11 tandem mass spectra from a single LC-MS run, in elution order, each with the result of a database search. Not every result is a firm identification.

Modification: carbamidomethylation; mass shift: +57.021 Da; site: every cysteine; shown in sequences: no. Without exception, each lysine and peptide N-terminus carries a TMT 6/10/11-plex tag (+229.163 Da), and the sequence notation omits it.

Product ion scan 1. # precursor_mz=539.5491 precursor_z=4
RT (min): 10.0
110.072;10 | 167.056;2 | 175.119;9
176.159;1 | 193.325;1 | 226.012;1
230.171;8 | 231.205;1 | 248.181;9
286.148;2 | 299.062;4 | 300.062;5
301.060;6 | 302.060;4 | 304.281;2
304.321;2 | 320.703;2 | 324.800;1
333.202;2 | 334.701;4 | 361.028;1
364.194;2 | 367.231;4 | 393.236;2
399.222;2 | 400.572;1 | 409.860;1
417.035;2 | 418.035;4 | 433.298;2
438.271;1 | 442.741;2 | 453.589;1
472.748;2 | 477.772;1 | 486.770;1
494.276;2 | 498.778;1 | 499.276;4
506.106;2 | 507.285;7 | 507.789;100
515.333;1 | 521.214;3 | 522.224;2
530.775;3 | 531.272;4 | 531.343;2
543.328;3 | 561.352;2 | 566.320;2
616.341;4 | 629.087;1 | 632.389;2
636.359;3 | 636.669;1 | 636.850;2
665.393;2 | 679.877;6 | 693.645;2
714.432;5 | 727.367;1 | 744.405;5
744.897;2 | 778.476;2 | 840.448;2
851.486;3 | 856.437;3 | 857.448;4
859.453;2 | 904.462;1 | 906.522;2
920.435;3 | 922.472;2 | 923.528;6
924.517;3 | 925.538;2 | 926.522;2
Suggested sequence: HANIIQLVEVFETQER
How sure: 0.90
Fragment matches:
Imm-H 110.072
y1 175.119
cleaved tag 230.171
y2-18 286.148
b4^2 333.202
b1 367.231
b2 438.271
b4 665.393
b5 778.476
y14^2 859.453
b6 906.522
b14^2 926.522

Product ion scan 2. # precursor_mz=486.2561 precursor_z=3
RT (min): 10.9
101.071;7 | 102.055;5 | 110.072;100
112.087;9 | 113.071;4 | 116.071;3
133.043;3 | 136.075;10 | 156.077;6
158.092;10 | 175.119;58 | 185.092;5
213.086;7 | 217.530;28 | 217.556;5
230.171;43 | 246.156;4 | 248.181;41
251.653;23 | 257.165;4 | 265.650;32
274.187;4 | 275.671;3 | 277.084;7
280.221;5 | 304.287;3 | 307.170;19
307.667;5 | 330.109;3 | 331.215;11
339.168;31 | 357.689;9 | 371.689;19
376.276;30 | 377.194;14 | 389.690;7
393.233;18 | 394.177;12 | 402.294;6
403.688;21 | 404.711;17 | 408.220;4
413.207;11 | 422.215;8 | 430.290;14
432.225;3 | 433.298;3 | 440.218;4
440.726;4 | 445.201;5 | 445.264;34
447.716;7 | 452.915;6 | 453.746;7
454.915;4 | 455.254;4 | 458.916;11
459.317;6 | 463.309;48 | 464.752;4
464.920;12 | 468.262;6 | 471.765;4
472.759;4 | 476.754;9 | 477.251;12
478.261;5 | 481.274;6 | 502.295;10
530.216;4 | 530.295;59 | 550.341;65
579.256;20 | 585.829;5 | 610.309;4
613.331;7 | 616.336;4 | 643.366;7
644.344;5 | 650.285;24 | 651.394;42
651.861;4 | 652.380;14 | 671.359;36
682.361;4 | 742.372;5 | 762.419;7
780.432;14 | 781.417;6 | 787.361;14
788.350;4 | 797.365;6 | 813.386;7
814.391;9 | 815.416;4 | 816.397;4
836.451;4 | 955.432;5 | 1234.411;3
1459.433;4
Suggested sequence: YHM[+15.9949]ETSSK
How sure: 0.99
Fragment matches:
Imm-E 102.055
Imm-H 110.072
Imm-Y 136.075
cleaved tag 230.171
b2^2 265.650
y3^2 275.671
b3^2 339.168
y1 376.276
b1 393.233
b4^2 403.688
y2 463.309
precursor-64^3 464.920
a2 502.295
b2 530.295
y3 550.341
b3-64 613.331
y4 651.394
b4-64 742.372
y5-18 762.419
y5 780.432

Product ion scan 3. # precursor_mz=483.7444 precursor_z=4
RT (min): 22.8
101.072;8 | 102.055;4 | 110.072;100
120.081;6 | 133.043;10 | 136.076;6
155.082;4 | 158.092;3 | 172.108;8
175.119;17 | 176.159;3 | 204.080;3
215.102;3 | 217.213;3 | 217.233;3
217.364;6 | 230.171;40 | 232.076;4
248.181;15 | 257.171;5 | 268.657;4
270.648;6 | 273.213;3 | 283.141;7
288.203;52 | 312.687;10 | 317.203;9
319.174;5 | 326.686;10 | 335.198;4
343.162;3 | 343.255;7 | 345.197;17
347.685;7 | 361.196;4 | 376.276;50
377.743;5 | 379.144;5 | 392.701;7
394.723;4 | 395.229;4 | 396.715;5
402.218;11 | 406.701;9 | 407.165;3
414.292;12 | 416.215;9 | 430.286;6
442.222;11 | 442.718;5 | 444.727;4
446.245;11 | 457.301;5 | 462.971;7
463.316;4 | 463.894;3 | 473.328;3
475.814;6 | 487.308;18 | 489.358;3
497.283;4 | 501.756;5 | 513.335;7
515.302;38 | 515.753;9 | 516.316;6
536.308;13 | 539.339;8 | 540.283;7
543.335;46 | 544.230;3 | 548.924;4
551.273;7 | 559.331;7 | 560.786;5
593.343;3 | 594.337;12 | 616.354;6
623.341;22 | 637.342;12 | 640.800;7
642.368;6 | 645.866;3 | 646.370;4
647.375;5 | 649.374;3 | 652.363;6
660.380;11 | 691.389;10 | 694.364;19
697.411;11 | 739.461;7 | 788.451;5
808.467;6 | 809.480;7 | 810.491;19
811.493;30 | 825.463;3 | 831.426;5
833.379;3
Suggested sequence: HCCPIGFHCSAK
How sure: 0.70
Fragment matches:
Imm-H 110.072
Imm-F 120.081
Imm-C(cam) 133.043
y4^2 347.685
y1 376.276
y5^2 416.215
y2-17 430.286
b7^2 551.273
y9^2 623.341
y4 694.364
y5 831.426

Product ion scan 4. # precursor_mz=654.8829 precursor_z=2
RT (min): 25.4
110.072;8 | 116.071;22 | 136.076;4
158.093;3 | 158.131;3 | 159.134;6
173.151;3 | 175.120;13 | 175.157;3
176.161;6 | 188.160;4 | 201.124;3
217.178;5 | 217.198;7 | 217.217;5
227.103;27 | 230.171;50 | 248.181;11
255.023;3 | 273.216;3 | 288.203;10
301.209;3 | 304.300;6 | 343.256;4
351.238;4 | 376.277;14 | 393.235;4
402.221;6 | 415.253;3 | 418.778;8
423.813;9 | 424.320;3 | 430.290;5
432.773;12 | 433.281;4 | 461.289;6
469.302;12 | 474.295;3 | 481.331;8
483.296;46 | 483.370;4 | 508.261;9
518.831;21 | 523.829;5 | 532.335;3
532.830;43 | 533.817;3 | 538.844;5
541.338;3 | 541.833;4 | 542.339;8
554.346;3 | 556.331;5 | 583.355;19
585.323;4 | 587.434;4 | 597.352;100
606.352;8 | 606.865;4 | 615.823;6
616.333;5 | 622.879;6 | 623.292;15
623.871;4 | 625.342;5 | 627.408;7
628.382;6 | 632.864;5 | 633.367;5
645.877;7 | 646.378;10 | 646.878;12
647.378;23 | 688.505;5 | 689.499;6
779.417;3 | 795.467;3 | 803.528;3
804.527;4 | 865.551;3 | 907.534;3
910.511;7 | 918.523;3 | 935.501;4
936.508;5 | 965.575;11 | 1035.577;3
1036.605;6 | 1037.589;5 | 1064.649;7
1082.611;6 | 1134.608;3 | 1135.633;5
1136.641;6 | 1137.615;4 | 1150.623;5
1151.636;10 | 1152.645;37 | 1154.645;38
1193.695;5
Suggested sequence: KNYTVEP
How sure: 0.65
Fragment matches:
y1 116.071
Imm-Y 136.076
y2-18 227.103
cleaved tag 230.171
b4-18^2 474.295
b4^2 483.296
b5-18^2 523.829
b5^2 532.830
b1 587.434
b6^2 597.352
precursor-18^2 645.877
precursor-18^2 13C 646.378
precursor-18^2 13C2 646.878
b4 965.575
b5 1064.649
b6 1193.695

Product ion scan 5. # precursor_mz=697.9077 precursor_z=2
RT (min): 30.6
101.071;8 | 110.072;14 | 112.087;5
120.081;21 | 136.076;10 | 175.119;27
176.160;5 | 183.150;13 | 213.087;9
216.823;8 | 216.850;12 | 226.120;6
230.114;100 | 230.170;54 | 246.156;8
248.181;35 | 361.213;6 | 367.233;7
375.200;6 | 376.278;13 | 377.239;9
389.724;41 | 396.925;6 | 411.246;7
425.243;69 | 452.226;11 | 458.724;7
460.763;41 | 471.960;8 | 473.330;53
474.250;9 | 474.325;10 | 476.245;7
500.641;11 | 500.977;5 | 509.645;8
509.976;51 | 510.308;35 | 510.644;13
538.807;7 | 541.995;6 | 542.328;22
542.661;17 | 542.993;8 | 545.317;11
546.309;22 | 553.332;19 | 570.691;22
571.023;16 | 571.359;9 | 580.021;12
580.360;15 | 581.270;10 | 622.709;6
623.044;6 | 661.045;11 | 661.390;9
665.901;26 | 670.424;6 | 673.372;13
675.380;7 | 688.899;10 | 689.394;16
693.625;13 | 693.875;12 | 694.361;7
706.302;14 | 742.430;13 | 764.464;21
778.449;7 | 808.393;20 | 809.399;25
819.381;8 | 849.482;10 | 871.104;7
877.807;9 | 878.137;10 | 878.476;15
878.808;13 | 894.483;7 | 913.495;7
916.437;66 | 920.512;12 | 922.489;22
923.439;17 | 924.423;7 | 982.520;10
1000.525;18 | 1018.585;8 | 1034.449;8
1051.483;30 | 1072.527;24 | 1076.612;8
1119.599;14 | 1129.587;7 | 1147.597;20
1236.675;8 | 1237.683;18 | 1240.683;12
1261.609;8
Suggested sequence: FSSGSNIPK
How sure: 0.90
Fragment matches:
Imm-F 120.081
cleaved tag 230.170
y1 376.278
b1 377.239
y2 473.330
precursor-18^2 688.899
precursor-17^2 689.394
b6 809.399
b7 922.489
y8 1018.585
Apparently also in the isolation window: EDKKPQNPIQDNLENYR (4+, m/z 697.89): y1 175.119, y3 452.226, y4 581.270, y6 808.393, y8 1051.483

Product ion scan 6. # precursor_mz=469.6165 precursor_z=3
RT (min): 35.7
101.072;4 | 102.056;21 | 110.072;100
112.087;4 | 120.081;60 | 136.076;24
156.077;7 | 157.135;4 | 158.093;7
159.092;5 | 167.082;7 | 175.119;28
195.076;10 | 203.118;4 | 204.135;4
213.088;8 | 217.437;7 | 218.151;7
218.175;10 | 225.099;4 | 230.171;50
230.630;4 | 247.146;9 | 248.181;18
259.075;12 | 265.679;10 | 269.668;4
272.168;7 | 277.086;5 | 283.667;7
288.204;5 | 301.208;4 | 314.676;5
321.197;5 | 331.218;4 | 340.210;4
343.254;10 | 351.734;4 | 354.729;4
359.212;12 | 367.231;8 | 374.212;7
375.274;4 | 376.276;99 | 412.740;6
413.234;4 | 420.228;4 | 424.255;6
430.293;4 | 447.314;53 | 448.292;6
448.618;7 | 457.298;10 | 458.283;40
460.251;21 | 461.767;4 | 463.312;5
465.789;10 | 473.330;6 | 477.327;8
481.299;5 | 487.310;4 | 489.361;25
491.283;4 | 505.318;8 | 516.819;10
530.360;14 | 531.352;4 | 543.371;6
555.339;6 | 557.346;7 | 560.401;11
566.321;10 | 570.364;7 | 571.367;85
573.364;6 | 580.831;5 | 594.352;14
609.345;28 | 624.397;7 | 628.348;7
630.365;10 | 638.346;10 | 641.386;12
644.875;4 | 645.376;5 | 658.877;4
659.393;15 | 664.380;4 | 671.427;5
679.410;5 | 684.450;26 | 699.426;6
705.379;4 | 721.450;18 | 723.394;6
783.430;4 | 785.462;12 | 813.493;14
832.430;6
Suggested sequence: EVLIEM[+15.9949]AK
How sure: 0.99
Fragment matches:
Imm-E 102.056
cleaved tag 230.171
a1 331.218
b1 359.212
y1 376.276
y2 447.314
b2 458.283
a3 543.371
b3 571.367
y3 594.352
y4-64 659.393
b4 684.450
y4-18 705.379
y4 723.394
b5 813.493

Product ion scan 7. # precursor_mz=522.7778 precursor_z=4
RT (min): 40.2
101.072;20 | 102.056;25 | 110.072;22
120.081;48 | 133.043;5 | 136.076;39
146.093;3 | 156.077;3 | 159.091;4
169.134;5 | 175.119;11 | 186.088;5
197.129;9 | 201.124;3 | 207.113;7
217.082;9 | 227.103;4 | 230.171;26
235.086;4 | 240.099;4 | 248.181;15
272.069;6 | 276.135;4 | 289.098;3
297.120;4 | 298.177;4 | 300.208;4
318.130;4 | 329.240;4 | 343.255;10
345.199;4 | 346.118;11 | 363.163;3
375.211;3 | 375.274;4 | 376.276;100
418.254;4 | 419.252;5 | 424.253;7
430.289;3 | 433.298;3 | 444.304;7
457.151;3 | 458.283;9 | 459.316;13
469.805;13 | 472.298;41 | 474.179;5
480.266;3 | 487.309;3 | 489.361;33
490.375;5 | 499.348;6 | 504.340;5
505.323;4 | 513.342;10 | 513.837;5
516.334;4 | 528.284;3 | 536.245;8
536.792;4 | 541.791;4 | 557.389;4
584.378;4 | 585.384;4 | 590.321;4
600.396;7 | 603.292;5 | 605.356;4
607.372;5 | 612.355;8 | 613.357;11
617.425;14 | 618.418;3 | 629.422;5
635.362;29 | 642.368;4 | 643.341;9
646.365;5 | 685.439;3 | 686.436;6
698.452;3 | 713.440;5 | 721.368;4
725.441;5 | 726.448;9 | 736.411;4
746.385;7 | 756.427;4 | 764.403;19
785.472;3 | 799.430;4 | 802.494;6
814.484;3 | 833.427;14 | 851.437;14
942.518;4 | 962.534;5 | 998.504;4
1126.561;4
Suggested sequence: LEYESFQCGQQIK
How sure: 0.99
Fragment matches:
Imm-Q 101.072
Imm-E 102.056
Imm-F 120.081
Imm-C(cam) 133.043
Imm-Y 136.076
GQ internal 186.088
ES internal 217.082
cleaved tag 230.171
FQ internal 276.135
QC internal 289.098
b1 343.255
QCG internal 346.118
y1 376.276
a2 444.304
b2 472.298
QCGQ internal 474.179
y2 489.361
y3-17 600.396
a3 607.372
y3 617.425
b3 635.362
a4 736.411
b4 764.403
y5-17 785.472
y5 802.494
b5-18 833.427
b5 851.437
y6 962.534
b6 998.504
b7 1126.561

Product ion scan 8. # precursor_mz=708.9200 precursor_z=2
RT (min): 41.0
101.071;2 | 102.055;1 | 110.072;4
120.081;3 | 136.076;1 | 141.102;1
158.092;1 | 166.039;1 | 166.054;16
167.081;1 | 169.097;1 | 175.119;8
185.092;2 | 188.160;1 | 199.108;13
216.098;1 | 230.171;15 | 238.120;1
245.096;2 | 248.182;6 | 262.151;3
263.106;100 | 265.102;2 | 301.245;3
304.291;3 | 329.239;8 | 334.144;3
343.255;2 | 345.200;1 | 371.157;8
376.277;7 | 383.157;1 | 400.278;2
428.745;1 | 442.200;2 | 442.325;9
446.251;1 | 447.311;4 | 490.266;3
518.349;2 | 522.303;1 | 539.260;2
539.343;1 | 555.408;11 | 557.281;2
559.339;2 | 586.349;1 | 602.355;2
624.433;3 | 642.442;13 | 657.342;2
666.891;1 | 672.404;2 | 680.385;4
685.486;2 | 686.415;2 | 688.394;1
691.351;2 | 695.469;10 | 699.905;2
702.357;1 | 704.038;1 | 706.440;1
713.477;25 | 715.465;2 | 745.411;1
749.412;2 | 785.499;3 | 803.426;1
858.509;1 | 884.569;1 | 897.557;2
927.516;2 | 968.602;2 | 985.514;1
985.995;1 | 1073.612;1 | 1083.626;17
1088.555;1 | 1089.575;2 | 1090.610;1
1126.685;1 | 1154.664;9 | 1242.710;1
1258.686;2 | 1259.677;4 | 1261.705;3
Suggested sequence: SELLLVTQER
How sure: 0.90
Fragment matches:
Imm-Q 101.071
Imm-E 102.055
y1-17 158.092
y1 175.119
cleaved tag 230.171
b2 446.251
b3 559.339
b4 672.404
precursor-18^2 699.905
y6 745.411
b5 785.499
y7 858.509
b6 884.569
b9 1242.710

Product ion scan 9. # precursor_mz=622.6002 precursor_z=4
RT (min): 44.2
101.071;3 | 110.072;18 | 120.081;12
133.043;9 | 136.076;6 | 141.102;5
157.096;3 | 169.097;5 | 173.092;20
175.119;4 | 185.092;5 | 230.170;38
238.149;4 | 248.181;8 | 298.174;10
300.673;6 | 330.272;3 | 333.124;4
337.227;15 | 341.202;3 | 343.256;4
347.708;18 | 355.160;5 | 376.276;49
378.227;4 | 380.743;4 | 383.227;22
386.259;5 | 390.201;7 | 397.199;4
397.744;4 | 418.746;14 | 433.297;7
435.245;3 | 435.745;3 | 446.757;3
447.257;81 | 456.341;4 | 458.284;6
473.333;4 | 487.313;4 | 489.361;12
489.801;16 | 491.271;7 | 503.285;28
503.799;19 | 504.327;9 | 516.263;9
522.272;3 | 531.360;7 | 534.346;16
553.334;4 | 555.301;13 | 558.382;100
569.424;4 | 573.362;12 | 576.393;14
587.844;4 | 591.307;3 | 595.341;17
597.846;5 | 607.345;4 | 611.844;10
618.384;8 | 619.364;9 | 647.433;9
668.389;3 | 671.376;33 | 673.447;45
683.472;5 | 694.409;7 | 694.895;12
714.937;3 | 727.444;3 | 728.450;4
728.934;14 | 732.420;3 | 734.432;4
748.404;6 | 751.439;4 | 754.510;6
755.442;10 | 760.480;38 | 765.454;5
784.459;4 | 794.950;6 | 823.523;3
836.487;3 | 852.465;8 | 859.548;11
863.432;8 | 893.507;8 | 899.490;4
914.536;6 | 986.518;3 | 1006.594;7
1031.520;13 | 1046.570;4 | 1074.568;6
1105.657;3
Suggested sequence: CIPALDSLKPADEDQK
How sure: 0.99
Fragment matches:
Imm-Q 101.071
Imm-C(cam) 133.043
cleaved tag 230.170
y1 376.276
b1 390.201
y2-17 487.313
b2 503.285
y7^2 516.263
SLK internal 558.382
y3 619.364
b4 671.376
y8^2 694.895
b9^2 728.934
y4 748.404
y9^2 751.439
b5 784.459
y10^2 794.950
y11^2 852.465
y5 863.432
b6 899.490
b7 986.518
y7 1031.520

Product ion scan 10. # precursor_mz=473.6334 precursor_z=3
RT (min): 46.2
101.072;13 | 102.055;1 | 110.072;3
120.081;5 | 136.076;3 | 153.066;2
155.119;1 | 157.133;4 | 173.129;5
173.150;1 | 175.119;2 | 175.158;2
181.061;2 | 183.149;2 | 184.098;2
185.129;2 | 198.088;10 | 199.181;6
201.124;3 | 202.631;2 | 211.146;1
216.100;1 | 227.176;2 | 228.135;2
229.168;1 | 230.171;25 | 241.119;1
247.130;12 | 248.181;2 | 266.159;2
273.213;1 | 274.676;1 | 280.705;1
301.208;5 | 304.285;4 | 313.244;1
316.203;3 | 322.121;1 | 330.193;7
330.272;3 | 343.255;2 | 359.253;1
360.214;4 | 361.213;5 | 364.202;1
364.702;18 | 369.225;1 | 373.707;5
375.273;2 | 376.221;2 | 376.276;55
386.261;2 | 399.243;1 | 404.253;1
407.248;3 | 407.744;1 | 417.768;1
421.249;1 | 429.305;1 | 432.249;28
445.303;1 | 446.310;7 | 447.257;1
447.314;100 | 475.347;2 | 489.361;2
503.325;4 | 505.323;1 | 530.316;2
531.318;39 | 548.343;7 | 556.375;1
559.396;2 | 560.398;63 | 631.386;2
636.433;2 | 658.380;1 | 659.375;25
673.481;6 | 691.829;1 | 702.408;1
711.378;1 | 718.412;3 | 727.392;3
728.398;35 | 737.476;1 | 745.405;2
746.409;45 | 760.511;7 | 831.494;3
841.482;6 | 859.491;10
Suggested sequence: AMVQSLLAK
How sure: 0.99
Fragment matches:
Imm-Q 101.072
LA-28 internal 157.133
SL-28 internal 173.129
LA internal 185.129
QS-18 internal 198.088
LL-28 internal 199.181
SL internal 201.124
QS internal 216.100
LL internal 227.176
VQ internal 228.135
cleaved tag 230.171
a1 273.213
y3^2 280.705
b1 301.208
y1-17 359.253
y1 376.276
a2 404.253
y2-18 429.305
b2 432.249
y2 447.314
a3 503.325
b3 531.318
y3 560.398
a4 631.386
b4 659.375
y4 673.481
a5 718.412
b5-18 728.398
b5 746.409
y5 760.511
a6 831.494
b6-18 841.482
b6 859.491

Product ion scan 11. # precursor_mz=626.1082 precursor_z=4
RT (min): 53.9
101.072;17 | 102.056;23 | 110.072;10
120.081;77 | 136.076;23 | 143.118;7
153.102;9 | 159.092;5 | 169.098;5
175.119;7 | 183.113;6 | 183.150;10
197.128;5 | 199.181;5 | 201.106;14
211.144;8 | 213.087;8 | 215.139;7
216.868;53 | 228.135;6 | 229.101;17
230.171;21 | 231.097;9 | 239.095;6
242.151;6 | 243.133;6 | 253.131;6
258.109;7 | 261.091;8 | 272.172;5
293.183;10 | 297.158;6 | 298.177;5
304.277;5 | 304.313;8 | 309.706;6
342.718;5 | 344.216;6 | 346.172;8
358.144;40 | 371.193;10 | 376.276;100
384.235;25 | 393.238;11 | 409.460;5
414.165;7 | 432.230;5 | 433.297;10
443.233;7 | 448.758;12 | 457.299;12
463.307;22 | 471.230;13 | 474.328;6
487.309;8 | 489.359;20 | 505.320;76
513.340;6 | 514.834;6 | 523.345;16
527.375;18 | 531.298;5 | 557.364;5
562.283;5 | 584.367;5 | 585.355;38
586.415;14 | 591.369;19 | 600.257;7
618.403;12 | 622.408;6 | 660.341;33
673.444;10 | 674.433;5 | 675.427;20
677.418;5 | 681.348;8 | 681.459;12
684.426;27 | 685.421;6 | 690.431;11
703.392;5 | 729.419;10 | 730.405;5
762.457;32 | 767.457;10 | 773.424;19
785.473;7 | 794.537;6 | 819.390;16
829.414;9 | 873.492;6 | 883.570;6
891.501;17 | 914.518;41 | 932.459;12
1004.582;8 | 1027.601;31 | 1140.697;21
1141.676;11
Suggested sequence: NLQVTELLPMEIESGLEK
How sure: 0.99
Fragment matches:
Imm-Q 101.072
Imm-E 102.056
cleaved tag 230.171
y3^2 309.706
b1 344.216
PME internal 358.144
y1 376.276
b2 457.299
LPME internal 471.230
y2-18 487.309
y2 505.320
a3 557.364
b3 585.355
y3 618.403
y4 675.427
b4 684.426
y5 762.457
b5-18 767.457
b5 785.473
y6-18 873.492
y6 891.501
b6 914.518
y7 1004.582
b7 1027.601
b8 1140.697

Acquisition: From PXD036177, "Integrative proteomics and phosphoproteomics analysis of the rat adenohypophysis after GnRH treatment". Organism: Rattus norvegicus. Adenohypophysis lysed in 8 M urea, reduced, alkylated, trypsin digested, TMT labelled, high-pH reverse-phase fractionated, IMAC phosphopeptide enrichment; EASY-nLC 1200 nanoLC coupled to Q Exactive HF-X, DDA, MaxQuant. Experimental condition: material: adenohypophysis; multiplexed conditions: negative control and GnRH (gonadorelin) treated. The proteins had been digested by trypsin. Fragmented using HCD.